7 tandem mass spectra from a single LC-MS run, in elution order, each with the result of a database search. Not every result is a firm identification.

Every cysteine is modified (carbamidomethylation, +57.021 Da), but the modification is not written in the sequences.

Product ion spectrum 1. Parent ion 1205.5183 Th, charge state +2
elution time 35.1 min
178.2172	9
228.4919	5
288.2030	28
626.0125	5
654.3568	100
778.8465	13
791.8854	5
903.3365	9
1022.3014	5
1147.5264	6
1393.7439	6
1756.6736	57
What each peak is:
288.2030	y2
654.3568	y6
778.8465	y15^2
1756.6736	b17
Top hit: (+42.01)-SSPQAPEDGQGCGDRGDPPGDLR
Assignment confidence: 0.60
Competing matches: something unlisted 0.40

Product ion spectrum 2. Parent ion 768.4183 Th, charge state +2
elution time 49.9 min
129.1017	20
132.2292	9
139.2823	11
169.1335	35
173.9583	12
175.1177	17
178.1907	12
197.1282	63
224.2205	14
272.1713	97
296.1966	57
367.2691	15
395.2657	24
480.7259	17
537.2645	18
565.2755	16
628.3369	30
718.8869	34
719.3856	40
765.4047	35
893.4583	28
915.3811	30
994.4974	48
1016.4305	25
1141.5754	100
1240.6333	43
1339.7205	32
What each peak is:
169.1335	a2
175.1177	y1
197.1282	b2
272.1713	y2
296.1966	b3
367.2691	a4
395.2657	b4
628.3369	y6
718.8869	y13^2
719.3856	y13^2+i
765.4047	y7
893.4583	y8
994.4974	y9
1141.5754	y10
1240.6333	y11
1339.7205	y12
Top hit: VPVVFTQHGVAEPR
Assignment confidence: 0.99
Explained intensity: 79%; From protein: Intermembrane lipid transfer protein VPS13D (VPS13D, Q5THJ4); Position in protein: 3525-3538; Protein's organism: Homo sapiens

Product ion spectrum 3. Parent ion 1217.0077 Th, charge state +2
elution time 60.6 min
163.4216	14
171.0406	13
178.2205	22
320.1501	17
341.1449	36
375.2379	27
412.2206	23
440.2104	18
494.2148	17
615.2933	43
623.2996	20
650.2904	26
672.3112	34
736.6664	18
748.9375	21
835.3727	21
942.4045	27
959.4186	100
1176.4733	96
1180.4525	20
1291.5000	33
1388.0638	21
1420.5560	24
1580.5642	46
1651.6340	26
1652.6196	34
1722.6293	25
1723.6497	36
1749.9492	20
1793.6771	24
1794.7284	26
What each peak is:
341.1449	int PEN
375.2379	y3
440.2104	int PENV
623.2996	b6-NH3
650.2904	y5
942.4045	y8-NH3
959.4186	y8
1176.4733	y10
1291.5000	y11
1420.5560	y12
1580.5642	y13
1651.6340	y14
1722.6293	y15
1793.6771	y16
Top hit: LSPENVAAACEDGCPPDCDSLR
Assignment confidence: 0.90
Explained intensity: 57%; From protein: Rod cGMP-specific 3',5'-cyclic phosphodiesterase subunit beta (PDE6B, P35913); Position in protein: 27-48; Protein's organism: Homo sapiens

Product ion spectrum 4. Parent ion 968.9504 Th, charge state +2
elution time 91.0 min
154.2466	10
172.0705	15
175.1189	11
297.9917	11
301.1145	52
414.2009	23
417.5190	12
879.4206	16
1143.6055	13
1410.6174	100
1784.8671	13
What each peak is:
172.0705	b2
175.1189	y1
301.1145	b3
414.2009	b4
879.4206	y7
1410.6174	y12
Top hit: NGEIIPMSSEFTPETER
Assignment confidence: 0.90
Explained intensity: 79%; From protein: Protein phosphatase 1H (PPM1H, Q9ULR3); Position in protein: 296-312; Protein's organism: Homo sapiens

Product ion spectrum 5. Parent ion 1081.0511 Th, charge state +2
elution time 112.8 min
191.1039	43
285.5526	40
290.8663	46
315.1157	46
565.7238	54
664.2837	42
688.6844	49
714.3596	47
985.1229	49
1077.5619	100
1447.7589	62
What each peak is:
714.3596	b6
1077.5619	y10
1447.7589	y13
Top hit: DLEEKVEQLGSSLDTLQTR
Assignment confidence: 0.60
Competing matches: something unlisted 0.40

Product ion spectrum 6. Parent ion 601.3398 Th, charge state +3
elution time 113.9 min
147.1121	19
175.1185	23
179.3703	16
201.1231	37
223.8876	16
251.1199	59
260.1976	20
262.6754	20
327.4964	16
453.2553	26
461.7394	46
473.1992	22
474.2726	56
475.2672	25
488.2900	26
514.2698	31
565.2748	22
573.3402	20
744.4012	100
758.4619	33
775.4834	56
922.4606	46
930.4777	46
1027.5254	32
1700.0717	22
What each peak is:
175.1185	y1
474.2726	y4
475.2672	b4-NH3
514.2698	y9^2
573.3402	y5
744.4012	y7
758.4619	b7-NH3
775.4834	b7
930.4777	y8
1027.5254	y9
Top hit: QILHLGLPWGNVAVER
Assignment confidence: 0.90
Explained intensity: 50%; From protein: Bridge-like lipid transfer protein family member 2 (BLTP2, Q14667); Position in protein: 1060-1075; Protein's organism: Homo sapiens

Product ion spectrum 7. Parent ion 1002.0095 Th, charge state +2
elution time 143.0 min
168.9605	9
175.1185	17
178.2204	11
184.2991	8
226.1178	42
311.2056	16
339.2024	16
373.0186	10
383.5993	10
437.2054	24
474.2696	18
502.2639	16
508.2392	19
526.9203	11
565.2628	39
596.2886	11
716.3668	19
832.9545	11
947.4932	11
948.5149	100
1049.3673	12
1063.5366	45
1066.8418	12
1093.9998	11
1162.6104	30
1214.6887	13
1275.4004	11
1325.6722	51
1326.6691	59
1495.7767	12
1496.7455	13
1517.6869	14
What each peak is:
175.1185	y1
226.1178	int PAG
339.2024	int IPAG
437.2054	b4
502.2639	int PAGLY
508.2392	b5
565.2628	b6
948.5149	y8
1063.5366	y9
1162.6104	y10
1325.6722	y11
1326.6691	y11+i
1495.7767	y13
Top hit: (-17.03)-QDIPAGLYVDPYELASLR
Assignment confidence: 0.90
Explained intensity: 67%; From protein: GPI alpha-1,4-mannosyltransferase I, stabilizing subunit (PIGX, Q8TBF5); Position in protein: 83-100; Protein's organism: Homo sapiens

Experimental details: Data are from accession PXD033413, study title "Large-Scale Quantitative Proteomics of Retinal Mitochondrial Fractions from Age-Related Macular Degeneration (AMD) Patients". In terms of species, the sample is from Homo sapiens. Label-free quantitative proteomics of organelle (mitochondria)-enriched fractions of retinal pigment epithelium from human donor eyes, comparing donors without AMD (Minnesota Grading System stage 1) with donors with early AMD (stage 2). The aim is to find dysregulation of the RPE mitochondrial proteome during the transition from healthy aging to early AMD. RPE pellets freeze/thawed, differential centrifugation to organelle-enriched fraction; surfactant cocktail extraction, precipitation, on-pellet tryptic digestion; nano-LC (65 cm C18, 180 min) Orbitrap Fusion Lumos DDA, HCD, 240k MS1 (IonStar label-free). The digestion used trypsin. For these measurements the instrument was Orbitrap Fusion Lumos.